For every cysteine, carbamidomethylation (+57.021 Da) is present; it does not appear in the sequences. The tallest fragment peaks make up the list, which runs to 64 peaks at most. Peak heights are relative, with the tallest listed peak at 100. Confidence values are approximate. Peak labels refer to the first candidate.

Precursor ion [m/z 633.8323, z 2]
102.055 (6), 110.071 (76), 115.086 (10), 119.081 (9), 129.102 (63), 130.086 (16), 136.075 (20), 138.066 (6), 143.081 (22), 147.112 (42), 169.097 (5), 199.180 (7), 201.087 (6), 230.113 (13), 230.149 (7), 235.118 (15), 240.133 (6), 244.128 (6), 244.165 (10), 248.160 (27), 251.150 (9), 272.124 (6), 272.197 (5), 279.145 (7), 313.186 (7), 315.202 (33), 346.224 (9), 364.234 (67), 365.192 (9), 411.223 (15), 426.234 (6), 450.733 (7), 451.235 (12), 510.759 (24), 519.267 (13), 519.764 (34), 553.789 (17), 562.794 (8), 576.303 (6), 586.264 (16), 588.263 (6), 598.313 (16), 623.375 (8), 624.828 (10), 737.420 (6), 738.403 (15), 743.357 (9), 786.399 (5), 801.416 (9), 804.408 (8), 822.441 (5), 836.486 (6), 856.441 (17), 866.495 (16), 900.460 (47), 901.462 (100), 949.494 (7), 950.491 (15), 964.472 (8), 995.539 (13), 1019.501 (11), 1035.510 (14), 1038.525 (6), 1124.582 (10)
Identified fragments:
147.112  y1
248.160  y2
411.223  y3
623.375  y5
738.403  y6
866.495  y7
995.539  y8
1124.582  y9
562.794  y9^2
598.313  y10^2
143.081  b2
272.124  b3
743.357  b7
856.441  b8
1019.501  b9
129.102  y1-18
130.086  y1-17
230.149  y2-18
553.789  y9-18^2
115.086  a2
244.128  a3
624.828  precursor-18^2
102.055  imm E
136.075  imm Y
Likeliest peptide: AAEEKDVLYTK 99%
Molecular formula: C56H91N13O20
Monoisotopic mass: 1265.6503 Da
Precursor mass error: -0.2 ppm
Intensity explained: 37%
Neutral mass: 1265.650 Da
Order not fixed by the main ion series: none

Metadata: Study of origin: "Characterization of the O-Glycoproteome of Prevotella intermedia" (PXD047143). Organism(s): Prevotella intermedia ATCC 25611 = DSM 20706. Conditions of this sample: strain: ATCC 25611. The peptides result from digestion with trypsin. Spectrometer: Orbitrap Fusion Lumos.